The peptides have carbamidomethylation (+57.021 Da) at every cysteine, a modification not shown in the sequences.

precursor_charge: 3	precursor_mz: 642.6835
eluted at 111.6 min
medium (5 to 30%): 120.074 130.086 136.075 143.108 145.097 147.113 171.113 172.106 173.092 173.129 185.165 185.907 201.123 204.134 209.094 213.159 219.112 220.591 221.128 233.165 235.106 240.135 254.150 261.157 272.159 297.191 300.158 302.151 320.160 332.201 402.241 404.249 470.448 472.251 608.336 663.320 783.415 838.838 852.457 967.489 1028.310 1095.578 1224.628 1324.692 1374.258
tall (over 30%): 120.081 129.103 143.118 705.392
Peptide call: GITAFIVEKDFPGFSIGK (confidence 0.99)
Formula: C92H140N20O25 | Monoisotopic mass: 1925.0299 Da | Share of listed intensity explained: 80% | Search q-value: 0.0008
Explained peaks:
- 120.081: imm. F
- 129.103: y(1)-H2O
- 130.086: y(1)-NH3
- 143.118: a(2)
- 145.097: internal TA-CO
- 147.113: y(1)
- 171.113: b(2)
- 173.092: internal TA
- 173.129: internal SI-CO
- 185.165: internal IV-CO
- 201.123: internal SI
- 204.134: y(2)
- 213.159: internal IV
- 219.112: internal AF
- 233.165: internal FI-CO
- 235.106: internal FS
- 254.150: b(3)-H2O
- 261.157: internal FI
- 272.159: b(3)
- 302.151: internal FPG
- 320.160: internal TAF
- 404.249: y(4)
- 472.251: b(5)-H2O
- 608.336: y(6)
- 705.392: y(7)
- 783.415: y(14)-H2O 2+
- 852.457: y(8)
- 967.489: y(9)
- 1095.578: y(10)
- 1224.628: y(11)

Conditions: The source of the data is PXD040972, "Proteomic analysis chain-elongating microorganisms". Experimental condition: organism: Clostridium kluyveri-dominated enrichment culture; material: cell pellet; medium: mineral medium. Enzyme used for proteolysis: trypsin. Note that the data were acquired on Q Exactive with HCD fragmentation.